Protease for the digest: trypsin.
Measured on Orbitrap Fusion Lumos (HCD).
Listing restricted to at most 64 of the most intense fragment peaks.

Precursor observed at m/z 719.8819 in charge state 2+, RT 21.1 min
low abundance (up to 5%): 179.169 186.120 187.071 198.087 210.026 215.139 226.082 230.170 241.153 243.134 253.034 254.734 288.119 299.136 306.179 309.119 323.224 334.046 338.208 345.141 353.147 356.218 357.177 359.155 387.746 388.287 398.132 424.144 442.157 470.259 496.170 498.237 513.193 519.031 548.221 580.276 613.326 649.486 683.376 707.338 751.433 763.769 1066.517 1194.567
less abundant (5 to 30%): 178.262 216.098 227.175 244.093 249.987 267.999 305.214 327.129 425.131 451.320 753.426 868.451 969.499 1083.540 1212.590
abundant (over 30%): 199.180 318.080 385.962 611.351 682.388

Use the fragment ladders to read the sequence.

A precursor at m/z 719.8819 with charge 2+ means a neutral mass of 1437.749 Da.

From the C-terminus, the y series, with water plus one proton (19.018) as its origin:
y1 451.320: +432.302 = K(+304.21)
y2 611.351: +160.031 = C(+57.02)
y3 682.388: +71.037 = A
y4 753.426: +71.038 = A
y5 868.451: +115.025 = D
y6 969.499: +101.048 = T
y7 1083.540: +114.041 = N
y8 1212.590: +129.050 = E
From the final y ion to the whole peptide (MH+): 226.17 = tentatively L/I + L/I

b ladder, read from the N-terminal end, beginning with a proton (1.007):
b2 227.175: +226.168 = tentatively L/I + L/I
b3 356.218: +129.043 = E
b4 470.259: +114.041 = N

Putting the steps together: {226.168}ENTDAAC[+57.0215]K[+304.2071]. This is not a full sequence.

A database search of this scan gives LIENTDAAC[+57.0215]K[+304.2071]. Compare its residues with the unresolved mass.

- LI: calculated 226.168, observed 226.168
Its calculated mass is 1437.746 Da, and the precursor gives 1437.749.

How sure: 0.99
Fragment annotation:
y2 611.351
y3 682.388
a2 199.180
y4 753.426
y1 451.320
y5 868.451
b2 227.175
y6 969.499
y7 1083.540
NT internal 216.098
y8 1212.590
EN internal 244.093
ENT-H2O internal 327.129
whole tag 305.214
TDA internal 288.119
b3 356.218
EN-H2O internal 226.082
IE internal 243.134
IEN internal 357.177
b4 470.259
NT-H2O internal 198.087
ENT internal 345.141
TDAA internal 359.155
y7-NH3 1066.517
y8-H2O 1194.567
b3-H2O 338.208
IE-CO internal 215.139
DA internal 187.071